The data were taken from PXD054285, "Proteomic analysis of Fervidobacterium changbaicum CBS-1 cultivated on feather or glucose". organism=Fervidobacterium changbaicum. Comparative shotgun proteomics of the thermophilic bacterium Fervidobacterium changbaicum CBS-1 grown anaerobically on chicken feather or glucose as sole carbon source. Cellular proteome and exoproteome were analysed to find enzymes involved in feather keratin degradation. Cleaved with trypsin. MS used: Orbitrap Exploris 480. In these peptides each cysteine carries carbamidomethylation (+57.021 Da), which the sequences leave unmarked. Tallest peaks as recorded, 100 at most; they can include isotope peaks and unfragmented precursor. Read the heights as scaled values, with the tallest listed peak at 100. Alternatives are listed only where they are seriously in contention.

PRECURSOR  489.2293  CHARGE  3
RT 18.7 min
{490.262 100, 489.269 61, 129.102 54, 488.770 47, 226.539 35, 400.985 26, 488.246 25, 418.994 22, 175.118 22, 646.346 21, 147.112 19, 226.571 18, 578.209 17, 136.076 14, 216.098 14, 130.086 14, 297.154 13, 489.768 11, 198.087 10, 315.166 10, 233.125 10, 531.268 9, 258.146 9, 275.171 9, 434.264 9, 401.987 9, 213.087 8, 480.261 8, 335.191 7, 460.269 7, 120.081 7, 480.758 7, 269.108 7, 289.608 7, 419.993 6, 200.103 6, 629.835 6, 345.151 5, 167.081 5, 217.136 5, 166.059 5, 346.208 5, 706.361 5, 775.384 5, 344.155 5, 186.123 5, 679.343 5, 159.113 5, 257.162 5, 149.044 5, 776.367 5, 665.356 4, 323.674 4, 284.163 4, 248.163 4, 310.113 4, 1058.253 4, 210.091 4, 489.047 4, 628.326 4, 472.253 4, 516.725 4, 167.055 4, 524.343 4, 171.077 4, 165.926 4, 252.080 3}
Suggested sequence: MHGDHIEPDVSTK
Estimated probability: 99%
Mods: none; Intensity explained: 24%; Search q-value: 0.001; Species: Fervidobacterium changbaicum; Precursor neutral mass: 1464.666 Da; Order not shown by the fragments: M1-H2, G3-H5, P8-D9
Annotated peaks: y1-H2O (129.102); y6 (646.346); y1 (147.112); b5 (578.209); y1-NH3 (130.086); y6-NH3++ (315.166); y5-H2O (531.268); y4 (434.264); y3 (335.191); b2 (269.108); b5++ (289.608); y7 (775.384); y6++ (323.674); y2 (248.163); internal HGD (310.113); y6-H2O (628.326); b9++ (516.725)